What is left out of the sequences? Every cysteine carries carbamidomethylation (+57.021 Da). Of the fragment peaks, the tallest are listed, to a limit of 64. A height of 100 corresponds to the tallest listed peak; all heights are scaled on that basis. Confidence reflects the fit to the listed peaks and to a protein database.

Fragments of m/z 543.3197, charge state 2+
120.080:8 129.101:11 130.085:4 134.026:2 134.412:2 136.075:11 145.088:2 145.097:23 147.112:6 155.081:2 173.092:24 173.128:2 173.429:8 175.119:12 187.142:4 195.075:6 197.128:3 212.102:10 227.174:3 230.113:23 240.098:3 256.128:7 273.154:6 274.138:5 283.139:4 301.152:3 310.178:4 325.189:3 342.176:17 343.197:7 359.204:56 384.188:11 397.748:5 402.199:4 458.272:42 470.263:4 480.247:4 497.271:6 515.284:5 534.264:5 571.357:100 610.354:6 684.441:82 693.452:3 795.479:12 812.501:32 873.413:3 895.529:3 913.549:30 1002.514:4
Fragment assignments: 175.12 y(1) +R | 359.20 y(3) +PS | 458.27 y(4) +V | 571.36 y(5) +L | 684.44 y(6) +L | 812.50 y(7) +Q | 913.55 y(8) +T | 173.09 b(2) +TA | 274.14 b(3) +T | 402.20 b(4) +Q | 515.28 b(5) +L | 342.18 y(3)-NH3 | 795.48 y(7)-NH3 | 397.75 y(7)-H2O^2 | 895.53 y(8)-H2O | 155.08 b(2)-H2O | 256.13 b(3)-H2O | 384.19 b(4)-H2O | 497.27 b(5)-H2O | 610.35 b(6)-H2O | 145.10 a(2) | 197.13 internal-VP | 212.10 internal-TQ-H2O | 227.17 internal-LL | 230.11 internal-TQ | 283.14 internal-ATQ-H2O | 301.15 internal-ATQ | 325.19 internal-TQL-H2O | 343.20 internal-TQL
Candidate: TATQLLVPSR - 0.99
Modified residues: none
Error: +0.7 ppm
Cleavages seen: 7 of 9
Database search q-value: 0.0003
Precursor neutral mass: 1084.625 Da
Termini: one end was not made by the enzyme
Stretches of unproven order: T1-A2, P8-S9

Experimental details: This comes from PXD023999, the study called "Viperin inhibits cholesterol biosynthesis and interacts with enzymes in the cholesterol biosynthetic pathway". Species of origin: Homo sapiens. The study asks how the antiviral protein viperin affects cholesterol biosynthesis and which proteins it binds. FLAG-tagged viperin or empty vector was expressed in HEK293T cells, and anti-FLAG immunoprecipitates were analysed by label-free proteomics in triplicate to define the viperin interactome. The sample: strain: HEK293T; material: cells; genotype: 3x-FLAG empty vector; treatment: anti-FLAG pull-down; extract: anti-FLAG immunoprecipitation. Protease: trypsin. Fragmentation: HCD; instrument: Orbitrap Fusion.